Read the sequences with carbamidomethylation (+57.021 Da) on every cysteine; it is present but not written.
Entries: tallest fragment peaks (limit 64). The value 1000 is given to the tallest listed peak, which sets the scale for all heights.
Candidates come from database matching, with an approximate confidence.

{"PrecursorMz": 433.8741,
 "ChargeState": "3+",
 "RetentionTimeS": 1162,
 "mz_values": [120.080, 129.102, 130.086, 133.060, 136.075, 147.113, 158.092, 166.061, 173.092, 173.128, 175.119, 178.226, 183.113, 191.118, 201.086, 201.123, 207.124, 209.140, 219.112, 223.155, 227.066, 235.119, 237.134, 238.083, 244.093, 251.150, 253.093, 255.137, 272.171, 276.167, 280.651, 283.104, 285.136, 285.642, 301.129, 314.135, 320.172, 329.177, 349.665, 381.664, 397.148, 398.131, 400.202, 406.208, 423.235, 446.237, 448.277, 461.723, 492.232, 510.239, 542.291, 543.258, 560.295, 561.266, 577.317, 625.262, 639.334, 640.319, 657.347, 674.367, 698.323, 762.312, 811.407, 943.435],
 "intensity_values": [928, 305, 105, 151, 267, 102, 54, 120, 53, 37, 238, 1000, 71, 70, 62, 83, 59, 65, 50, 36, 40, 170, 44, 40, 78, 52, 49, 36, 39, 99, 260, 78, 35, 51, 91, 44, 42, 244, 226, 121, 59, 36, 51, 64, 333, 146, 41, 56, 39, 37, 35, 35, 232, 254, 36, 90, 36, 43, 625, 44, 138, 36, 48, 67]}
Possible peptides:
1) IDQGNDPHFTR, high, 99%
Chemical formula: C55H82N18O19; Monoisotopic mass: 1298.6004 Da; Precursor error: +0.1 ppm; Cleavages seen: 6 of 10; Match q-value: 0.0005; Residues whose order the peaks leave open: I1-Q3, G4-D6
Labelled peaks: 120.080 (immonium F), 158.092 (y1-NH3), 175.119 (y1), 201.123 (a2), 207.124 (internal PH-CO), 235.119 (internal PH), 244.093 (internal DQ), 276.167 (y2), 280.651 (y4++), 285.136 (internal HF), 320.172 (y5-H2O++), 329.177 (y5++), 406.208 (y3-NH3), 423.235 (y3), 560.295 (y4), 625.262 (b6-H2O), 639.334 (y5-H2O), 640.319 (y5-NH3), 657.347 (y5), 943.435 (y8)

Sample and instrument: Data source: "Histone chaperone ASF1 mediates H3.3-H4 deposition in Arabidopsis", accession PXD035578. Source species: Arabidopsis thaliana. The sample: strain: Col-0; method: IP-MS, 140 min gradient, Orbitrap. enzyme=trypsin. The experiment used HCD for fragmentation.